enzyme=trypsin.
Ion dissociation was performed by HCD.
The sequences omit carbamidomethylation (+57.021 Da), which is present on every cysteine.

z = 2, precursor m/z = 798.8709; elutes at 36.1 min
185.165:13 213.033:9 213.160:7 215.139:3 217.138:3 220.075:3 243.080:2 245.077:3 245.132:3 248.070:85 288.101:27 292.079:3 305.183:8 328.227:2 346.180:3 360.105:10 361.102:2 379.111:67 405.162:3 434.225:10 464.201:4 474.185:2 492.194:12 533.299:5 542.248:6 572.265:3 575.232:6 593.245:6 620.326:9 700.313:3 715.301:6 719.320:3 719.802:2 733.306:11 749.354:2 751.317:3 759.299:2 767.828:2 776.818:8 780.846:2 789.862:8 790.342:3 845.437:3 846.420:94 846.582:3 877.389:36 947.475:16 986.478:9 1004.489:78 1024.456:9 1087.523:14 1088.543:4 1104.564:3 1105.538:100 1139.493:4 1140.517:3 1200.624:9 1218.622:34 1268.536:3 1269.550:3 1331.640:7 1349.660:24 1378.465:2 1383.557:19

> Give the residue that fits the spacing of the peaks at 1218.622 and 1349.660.
The difference is 131.038, which corresponds to methionine (M), residue mass 131.040.

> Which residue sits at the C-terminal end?
K = lysine.

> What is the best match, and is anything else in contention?
SCMLTGTPESVQ(deam)SAK
Estimated probability: 0.99
Also possible: none close

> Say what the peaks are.
ion	m/z
y(3)	305.18
y(4)	434.23
y(5)	533.30
y(6)	620.33
y(8)	846.42
y(9)	947.48
y(10)	1004.49
y(11)	1105.54
y(12)	1218.62
y(13)	1349.66
b(2)	248.07
b(3)	379.11
b(4)	492.19
b(5)	593.25
b(7)	751.32
y(10)-18	986.48
y(11)-18	1087.52
y(12)-18	1200.62
y(13)-18	1331.64
b(3)-18	361.10
b(4)-18	474.19
b(5)-18	575.23
b(7)-18	733.31
a(2)	220.08
a(4)	464.20
precursor-18^2	789.86
int(LT)	215.14
int(ML-28)	217.14
int(ML)	245.13
int(CM)	292.08
int(MLT)	346.18
int(CML)	405.16
int(PESVQ(deam))	542.25